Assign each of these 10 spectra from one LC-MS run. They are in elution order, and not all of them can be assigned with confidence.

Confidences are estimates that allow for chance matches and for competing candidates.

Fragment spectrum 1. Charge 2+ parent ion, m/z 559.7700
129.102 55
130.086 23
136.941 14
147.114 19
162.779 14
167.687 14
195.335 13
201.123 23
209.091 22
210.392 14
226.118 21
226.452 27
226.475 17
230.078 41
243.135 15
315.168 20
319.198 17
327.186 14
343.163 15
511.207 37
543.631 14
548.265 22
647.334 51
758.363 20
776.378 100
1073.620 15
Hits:
* GGDIEVNDTAK (98%)
Residues the ladder does not order: G1-D3, N7-D8, T9-A10
Fragment annotation:
y1: 147.114
y3: 319.198
y5: 548.265
y6: 647.334
y7: 776.378
b3: 230.078
b4: 343.163
y1-H2O: 129.102
y1-NH3: 130.086
y2-NH3: 201.123
y6-H2O²⁺: 315.168
y7-H2O: 758.363
internal IE: 243.135

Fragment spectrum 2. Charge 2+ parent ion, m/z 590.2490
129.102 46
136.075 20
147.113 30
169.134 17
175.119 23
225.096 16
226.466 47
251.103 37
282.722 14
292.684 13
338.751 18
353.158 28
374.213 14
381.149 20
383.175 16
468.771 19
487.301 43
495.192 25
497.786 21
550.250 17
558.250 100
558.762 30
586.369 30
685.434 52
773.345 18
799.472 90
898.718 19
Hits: unknown
A peptide near this m/z would explain some peaks: DAGHNVVIAGAR/2 at m/z 590.31, with y1 175.119, y4 374.213, b4 381.149, y5 487.301, b5 495.192, y6 586.369, y7 685.434

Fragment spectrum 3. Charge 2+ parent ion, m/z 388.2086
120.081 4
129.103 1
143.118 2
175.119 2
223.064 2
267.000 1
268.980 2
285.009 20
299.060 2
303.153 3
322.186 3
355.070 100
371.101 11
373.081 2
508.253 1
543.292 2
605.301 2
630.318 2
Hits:
* VAPADFR (75%)
* anything else (25%)
Fragment annotation:
y1: 175.119
y2: 322.186
y4: 508.253
y5: 605.301
y5²⁺: 303.153
a2: 143.118
immonium F: 120.081

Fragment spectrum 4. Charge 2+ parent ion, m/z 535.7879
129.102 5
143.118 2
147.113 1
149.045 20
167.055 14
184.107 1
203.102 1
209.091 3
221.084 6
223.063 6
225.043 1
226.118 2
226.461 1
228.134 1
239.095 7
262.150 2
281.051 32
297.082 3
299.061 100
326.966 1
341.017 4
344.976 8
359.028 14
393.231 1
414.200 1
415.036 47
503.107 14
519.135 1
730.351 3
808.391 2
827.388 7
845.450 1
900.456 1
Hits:
* VAGIC[+57.0215]GAPTPK (70%)
* anything else (30%)
Fragment annotation:
y1: 147.113
y7: 730.351
y9: 900.456
b3: 228.134
y1-H2O: 129.102
a2: 143.118

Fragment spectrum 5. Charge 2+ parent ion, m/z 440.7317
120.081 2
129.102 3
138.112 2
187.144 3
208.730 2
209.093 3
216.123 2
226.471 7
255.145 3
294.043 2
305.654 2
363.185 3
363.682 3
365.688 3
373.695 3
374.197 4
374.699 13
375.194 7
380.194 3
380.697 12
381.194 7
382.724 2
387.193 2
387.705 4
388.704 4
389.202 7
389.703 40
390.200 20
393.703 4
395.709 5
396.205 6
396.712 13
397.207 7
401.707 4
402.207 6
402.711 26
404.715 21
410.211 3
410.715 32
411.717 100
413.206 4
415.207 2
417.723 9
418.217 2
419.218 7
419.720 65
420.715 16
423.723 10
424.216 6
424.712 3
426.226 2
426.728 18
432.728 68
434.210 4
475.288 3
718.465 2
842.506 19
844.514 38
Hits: no confident match

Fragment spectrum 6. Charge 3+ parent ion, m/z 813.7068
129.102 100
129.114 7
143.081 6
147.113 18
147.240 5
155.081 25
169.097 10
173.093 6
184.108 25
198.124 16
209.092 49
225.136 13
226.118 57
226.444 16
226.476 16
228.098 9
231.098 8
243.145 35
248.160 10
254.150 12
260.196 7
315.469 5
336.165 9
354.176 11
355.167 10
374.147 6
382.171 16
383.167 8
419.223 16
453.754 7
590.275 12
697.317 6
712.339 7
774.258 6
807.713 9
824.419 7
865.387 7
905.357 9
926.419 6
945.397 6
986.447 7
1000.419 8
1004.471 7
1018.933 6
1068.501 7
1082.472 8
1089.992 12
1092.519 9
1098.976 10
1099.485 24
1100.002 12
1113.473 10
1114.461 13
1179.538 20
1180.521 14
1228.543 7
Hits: no peptide assigned

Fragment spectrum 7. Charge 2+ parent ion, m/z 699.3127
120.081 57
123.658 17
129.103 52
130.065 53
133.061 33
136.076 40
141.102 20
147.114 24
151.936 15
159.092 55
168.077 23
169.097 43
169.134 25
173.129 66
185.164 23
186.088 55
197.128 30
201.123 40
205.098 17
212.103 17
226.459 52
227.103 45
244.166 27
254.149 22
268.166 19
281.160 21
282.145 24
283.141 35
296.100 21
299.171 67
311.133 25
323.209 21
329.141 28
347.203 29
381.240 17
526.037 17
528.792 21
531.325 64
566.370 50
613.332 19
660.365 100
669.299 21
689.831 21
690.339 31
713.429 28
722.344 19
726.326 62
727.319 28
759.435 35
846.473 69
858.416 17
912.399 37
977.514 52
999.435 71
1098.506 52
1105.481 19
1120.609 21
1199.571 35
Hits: not identified

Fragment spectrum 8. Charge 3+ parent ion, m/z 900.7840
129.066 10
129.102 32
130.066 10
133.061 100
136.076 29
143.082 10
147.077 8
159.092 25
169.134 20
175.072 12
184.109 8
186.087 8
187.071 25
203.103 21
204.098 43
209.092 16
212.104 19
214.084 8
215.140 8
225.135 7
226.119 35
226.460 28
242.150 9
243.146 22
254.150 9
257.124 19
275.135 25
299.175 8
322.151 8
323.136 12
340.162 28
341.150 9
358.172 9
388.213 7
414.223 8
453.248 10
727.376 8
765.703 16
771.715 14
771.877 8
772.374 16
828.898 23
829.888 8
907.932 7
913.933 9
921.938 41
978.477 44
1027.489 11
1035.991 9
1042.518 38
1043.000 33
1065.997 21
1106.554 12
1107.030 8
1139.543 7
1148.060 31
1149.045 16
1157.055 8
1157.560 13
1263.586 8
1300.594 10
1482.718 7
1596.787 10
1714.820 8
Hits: unassigned

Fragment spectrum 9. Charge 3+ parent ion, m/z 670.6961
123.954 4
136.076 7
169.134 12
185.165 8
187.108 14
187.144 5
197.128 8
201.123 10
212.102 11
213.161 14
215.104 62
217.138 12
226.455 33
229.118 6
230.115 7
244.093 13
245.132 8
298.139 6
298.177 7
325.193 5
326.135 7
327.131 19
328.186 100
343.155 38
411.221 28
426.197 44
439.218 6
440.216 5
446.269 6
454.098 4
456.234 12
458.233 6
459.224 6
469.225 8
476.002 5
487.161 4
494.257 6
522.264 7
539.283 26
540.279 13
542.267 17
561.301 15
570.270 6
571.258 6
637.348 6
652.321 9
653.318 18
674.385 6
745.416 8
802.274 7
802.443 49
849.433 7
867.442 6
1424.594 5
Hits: no peptide assigned

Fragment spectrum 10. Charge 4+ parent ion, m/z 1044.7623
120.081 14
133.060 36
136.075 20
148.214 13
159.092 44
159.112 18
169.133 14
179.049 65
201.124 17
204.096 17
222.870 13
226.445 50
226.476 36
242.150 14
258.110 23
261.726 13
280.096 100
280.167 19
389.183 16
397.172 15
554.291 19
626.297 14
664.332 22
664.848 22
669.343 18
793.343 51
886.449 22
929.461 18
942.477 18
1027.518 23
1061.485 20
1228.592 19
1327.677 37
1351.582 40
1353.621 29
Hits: none found

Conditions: Sample details: organism: Mycobacterium smegmatis; material: cell lysate immunoprecipitate; treatment: anti-FLAG pull-down; time: 12 h growth. Protease: trypsin. Fragmentation was carried out by HCD, with orbitrap as the instrument.